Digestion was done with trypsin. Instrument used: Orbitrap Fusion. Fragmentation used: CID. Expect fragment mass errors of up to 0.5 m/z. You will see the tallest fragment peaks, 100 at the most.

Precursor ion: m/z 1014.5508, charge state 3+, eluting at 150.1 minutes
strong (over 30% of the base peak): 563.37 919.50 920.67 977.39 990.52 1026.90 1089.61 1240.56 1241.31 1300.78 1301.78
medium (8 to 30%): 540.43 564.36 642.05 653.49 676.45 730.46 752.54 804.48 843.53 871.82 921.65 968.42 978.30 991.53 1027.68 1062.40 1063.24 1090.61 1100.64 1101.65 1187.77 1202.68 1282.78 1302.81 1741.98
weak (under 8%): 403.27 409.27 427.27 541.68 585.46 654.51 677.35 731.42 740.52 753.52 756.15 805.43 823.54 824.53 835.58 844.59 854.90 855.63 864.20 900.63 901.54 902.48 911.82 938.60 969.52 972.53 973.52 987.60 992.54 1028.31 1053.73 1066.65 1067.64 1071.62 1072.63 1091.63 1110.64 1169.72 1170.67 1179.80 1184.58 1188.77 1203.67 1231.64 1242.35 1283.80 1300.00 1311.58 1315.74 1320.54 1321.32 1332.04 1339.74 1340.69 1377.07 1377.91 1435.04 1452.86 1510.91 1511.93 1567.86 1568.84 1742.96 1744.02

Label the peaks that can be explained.
| m/z | ion |
|---|---|
| 403.27 | y3 +LDR |
| 563.37 | y4 +C(+57.02) |
| 676.45 | y5 +L |
| 804.48 | y6 +Q |
| 919.50 | y7 +D |
| 990.52 | y8 +A |
| 1089.61 | y9 +V |
| 1202.68 | y10 +L |
| 1315.74 | y11 +L |
| 1741.98 | y15 |
| 871.82 | y15²⁺ |
| 1028.31 | y18²⁺ +LSL |
| 730.46 | b6 |
| 843.53 | b7 +L |
| 900.63 | b8 +G |
| 987.60 | b9 +S |
| 1100.64 | b10 +L |
| 1187.77 | b11 +S |
| 1300.78 | b12 +L |
| 1510.91 | b14 +PL |
| 756.15 | b14²⁺ |
| 864.20 | b16²⁺ +SE |
| 920.67 | b17²⁺ +L |
| 977.39 | b18²⁺ +L |
| 1026.90 | b19²⁺ +V |
| 1062.40 | b20²⁺ +A |
| 1240.56 | b23²⁺ +DQL |
| 901.54 | y7-H2O |
| 972.53 | y8-H2O |
| 1169.72 | b11-H2O |
| 1282.78 | b12-H2O |
| 564.36 | y4 iso1 |
| 677.35 | y5 iso1 |
| 731.42 | b6 iso1 |
| 805.43 | y6 iso1 |
| 844.59 | b7 iso1 |
| 991.53 | y8 iso1 |
| 1090.61 | y9 iso1 |
| 1101.65 | b10 iso1 |
| 1170.67 | b11-H2O iso1 |
| 1188.77 | b11 iso1 |
| 1203.67 | y10 iso1 |
| 1283.80 | b12-H2O iso1 |
| 1301.78 | b12 iso1 |
| 1511.93 | b14 iso1 |
| 1742.96 | y15 iso1 |

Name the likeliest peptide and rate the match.
  (+229.16)-GEGTGVLGSLSLPLSELLVADQLC(+57.02)LDR (very high)

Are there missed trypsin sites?
None present.